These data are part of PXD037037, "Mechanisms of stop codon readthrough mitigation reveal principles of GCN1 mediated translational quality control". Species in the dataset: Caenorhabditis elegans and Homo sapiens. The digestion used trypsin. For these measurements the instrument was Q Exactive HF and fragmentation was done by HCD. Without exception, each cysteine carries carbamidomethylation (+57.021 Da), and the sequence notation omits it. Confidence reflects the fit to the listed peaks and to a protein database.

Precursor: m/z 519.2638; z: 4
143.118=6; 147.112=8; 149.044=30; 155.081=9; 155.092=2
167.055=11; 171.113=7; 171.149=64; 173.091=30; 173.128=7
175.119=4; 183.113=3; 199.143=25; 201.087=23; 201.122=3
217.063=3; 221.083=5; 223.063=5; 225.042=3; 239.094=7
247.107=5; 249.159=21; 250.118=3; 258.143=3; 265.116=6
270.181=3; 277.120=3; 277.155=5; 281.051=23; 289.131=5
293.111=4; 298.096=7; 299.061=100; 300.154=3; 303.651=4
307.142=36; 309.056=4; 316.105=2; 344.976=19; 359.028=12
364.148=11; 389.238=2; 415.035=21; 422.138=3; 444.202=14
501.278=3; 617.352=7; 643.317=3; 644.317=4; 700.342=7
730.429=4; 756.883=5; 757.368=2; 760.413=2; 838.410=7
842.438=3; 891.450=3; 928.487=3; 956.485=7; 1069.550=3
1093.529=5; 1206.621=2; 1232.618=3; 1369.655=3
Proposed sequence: VVAEYLNGAVREESIHCK [0.99]
Mods: only the fixed ones; Calculated monoisotopic mass: 2073.0313 Da; Explained intensity: 30%; Cleavages seen: 10 of 17; Protein match: Large ribosomal subunit protein mL43 (MRPL43, Q8N983); Neutral mass: 2073.026 Da; Stretches of unproven order: G8-E13, S14-I15
Identified fragments:
ion	m/z
y1	147.11
a2	171.15
b2	199.14
b3	270.18
y2-H2O	289.13
int(VAE)	300.15
y2	307.14
int(AEY)	364.15
y3	444.20
y11^2	643.32
y5	644.32
y12^2	700.34
y13^2	756.88
y14^2	838.41